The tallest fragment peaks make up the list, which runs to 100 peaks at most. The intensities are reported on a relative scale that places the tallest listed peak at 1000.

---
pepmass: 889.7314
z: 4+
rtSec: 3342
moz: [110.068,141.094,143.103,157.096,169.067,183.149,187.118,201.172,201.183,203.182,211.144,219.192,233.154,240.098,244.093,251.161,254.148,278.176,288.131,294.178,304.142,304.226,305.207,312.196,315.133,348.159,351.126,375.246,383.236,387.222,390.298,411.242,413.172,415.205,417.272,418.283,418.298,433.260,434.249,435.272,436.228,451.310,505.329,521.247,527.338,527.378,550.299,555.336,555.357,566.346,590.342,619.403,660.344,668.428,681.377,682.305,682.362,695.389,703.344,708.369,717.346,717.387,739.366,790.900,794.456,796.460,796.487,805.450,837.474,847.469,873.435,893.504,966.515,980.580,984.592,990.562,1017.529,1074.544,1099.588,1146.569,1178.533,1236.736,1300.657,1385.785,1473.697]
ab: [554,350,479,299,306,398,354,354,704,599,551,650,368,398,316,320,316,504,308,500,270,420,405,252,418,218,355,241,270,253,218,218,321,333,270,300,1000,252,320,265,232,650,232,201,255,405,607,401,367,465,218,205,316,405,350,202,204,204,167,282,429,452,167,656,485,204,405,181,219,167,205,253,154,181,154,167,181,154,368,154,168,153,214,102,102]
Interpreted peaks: 451.310 y1+ +K(+304.21) | 566.346 y2+ +D | 681.377 y3+ +D | 794.456 y4+ +I | 893.504 y5+ +V | 418.298 b1+ +(+304.21)-L | 555.357 b2+ +H | 278.176 b2++ | 668.428 b3+ +L | 796.487 b4+ +Q | 984.592 b6+ +ST | 1099.588 b7+ +D | 550.299 b7++ | 660.344 b9++ +YG | 790.900 b11++ +NF | 433.260 b5-H2O++ | 708.369 b10-H2O++ | 1074.544 b17-H2O++ | 390.298 a1+ | 387.222 int(TVSV) | 110.068 imm H
Best match: (+304.21)-LHLQSTDYGNFLANEASPLTVSVIDDK(+304.21)
Reliability: 0.90
PTMs: an iTRAQ 8-plex tag on the N-terminus and an iTRAQ 8-plex tag on K27 | Elemental formula: C144[13C]14H251N39[15N]2O51 | Monoisotopic mass: 3554.8718 Da | Intensity explained: 31% | Bond coverage: 13 of 26 | From protein: ATPase H+ transporting V0 subunit D1 (Atp6v0d1, F7FFW7) | Residues: 109-135 | Taxon: Rattus norvegicus | Order not shown by the fragments: S5-T6, Y8-G9, N10-F11, L12-S22

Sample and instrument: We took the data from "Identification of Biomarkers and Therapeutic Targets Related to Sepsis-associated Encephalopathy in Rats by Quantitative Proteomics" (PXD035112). The sample was taken from Rattus norvegicus. Conditions of this sample: strain: Sprague-Dawley; material: whole brain tissue; time: 24 h after surgery; mixed groups: cecal ligation and puncture sepsis and sham surgery. Proteins were proteolysed with trypsin. Instrument of acquisition: TripleTOF 5600.